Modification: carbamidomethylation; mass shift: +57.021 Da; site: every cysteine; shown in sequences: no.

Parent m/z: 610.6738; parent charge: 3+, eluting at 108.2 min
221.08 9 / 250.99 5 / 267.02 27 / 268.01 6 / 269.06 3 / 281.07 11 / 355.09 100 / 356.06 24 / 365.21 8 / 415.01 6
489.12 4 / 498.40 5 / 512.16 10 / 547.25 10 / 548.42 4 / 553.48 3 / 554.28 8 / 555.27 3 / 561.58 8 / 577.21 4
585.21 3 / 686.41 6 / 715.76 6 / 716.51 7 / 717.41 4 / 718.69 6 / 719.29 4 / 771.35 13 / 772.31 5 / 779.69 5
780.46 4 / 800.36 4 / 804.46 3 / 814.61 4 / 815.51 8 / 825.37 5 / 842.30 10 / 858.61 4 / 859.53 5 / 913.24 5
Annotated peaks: 365.21 y3+ +PSR[Label:13C(6)] | 512.16 y4+ +M[Oxidation] | 771.35 y6+ +CV | 842.30 y7+ +A | 913.24 y8+ +A | 804.46 b7+ | 772.31 y6+ isotope
First choice: IK[Label:2H(4)]NPFLSLAACVM[Oxidation]PSR[Label:13C(6)] (confidence 99%)
Mods: a SILAC label on K2, oxidation on M13 and a heavy SILAC label on R16; Molecular formula: C74[13C]6H130[2H]4N22O22S2; Theoretical neutral mass: 1828.9937 Da; Precursor mass error: +3.2 ppm; Cleavages seen: 6 of 15; Source protein: Stalled ribosome sensor GCN1 (GCN1, Q92616); Position in protein: 897-912; Organism: Homo sapiens; Measured neutral mass: 1829.000 Da; Order taken from the database: I1-S7, C11-V12, P14-R16

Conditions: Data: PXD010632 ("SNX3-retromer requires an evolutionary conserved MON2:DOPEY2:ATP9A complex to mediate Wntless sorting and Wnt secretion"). The sample was obtained from Homo sapiens. The proteins had been digested by trypsin. Instrument: LTQ Orbitrap Velos (fragmentation by CID). Expect fragment mass errors of up to 0.5 m/z.